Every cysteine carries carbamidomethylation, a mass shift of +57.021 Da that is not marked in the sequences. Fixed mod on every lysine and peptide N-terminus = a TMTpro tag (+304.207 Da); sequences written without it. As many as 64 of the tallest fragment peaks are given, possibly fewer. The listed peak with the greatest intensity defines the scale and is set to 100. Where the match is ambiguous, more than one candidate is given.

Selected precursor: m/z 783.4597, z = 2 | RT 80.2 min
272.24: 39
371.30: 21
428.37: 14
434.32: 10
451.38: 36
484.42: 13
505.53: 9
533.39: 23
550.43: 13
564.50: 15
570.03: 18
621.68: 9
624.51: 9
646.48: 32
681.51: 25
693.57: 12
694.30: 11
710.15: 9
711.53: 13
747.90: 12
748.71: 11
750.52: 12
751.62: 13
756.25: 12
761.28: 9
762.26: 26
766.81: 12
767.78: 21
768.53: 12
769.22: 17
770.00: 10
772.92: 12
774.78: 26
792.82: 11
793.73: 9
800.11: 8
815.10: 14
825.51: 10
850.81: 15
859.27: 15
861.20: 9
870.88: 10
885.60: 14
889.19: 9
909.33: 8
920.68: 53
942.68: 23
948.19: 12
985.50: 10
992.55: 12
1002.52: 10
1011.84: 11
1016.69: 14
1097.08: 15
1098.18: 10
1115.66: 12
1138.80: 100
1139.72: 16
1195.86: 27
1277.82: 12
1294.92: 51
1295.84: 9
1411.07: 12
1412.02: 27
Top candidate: DLLQDEPK
Confidence: 60%
Neutral mass: 1564.905 Da
Peak labels:
451.38: y(1)
920.68: y(5)
533.39: b(2)
646.48: b(3)
1115.66: b(7)
434.32: y(1)-NH3
774.78: p-H2O++

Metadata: The sample was sourced from Homo sapiens. Sample conditions: strain: Ramos; material: cells. Peptides were produced with trypsin as the protease. The spectra were recorded with CID fragmentation. The fragment scans are low resolution (about ±0.5 m/z).